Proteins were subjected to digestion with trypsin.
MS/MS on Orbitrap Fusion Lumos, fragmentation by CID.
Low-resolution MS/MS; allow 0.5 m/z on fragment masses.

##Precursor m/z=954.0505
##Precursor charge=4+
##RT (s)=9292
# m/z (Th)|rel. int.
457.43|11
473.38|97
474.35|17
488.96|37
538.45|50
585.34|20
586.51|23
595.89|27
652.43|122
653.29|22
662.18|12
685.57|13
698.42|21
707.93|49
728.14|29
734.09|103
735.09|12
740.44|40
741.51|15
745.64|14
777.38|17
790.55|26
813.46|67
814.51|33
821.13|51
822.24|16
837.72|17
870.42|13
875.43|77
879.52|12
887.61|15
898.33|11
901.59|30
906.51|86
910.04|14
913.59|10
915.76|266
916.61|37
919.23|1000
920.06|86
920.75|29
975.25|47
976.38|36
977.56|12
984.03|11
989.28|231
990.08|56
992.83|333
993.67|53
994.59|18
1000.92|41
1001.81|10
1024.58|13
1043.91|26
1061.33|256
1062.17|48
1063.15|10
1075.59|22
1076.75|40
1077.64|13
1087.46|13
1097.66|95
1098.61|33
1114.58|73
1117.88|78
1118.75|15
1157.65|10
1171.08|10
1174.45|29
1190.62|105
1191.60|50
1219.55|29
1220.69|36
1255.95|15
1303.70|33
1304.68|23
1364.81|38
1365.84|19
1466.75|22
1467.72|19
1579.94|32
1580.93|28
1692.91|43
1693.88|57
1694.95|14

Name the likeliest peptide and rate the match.
[TMT6plex]-NLQLDYVDLYLIHFPVSVK[TMT6plex]PGEEVIPK[TMT6plex]
Match confidence: 99%

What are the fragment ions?
y13²⁺: 919.23
y14²⁺: 992.83
b13²⁺: 915.76
y15²⁺: 1061.33
b14²⁺: 989.28
b9²⁺: 652.43
b8: 1190.62
b10²⁺: 734.09
y2: 473.38
y8: 1097.66
b13-H2O²⁺ or b19³⁺: 906.51
y16²⁺: 1117.88
b5: 813.46
y11²⁺: 821.13
b8 isotope: 1191.60
b12: 1692.91
b9: 1303.70
y8 isotope: 1098.61
b11: 1579.94
y17²⁺: 1174.45
y9²⁺: 728.14
b11 isotope: 1580.93
y3: 586.51
b9 isotope: 1304.68
b7: 1075.59
b10: 1466.75
b4: 698.42
b3: 585.34
b10 isotope: 1467.72
y2 isotope: 474.35

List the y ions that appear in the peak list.
y2, y3, y8, y9, y11, y13, y14, y15, y16 and y17.

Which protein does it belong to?
Aldo-keto reductase family 1 member C1 (AKR1C1, Q04828), residues 105 to 131; it is shared, with other genes numbering 1.

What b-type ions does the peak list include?
b3, b4, b5, b7, b8, b9, b10, b11, b12, b13 and b14.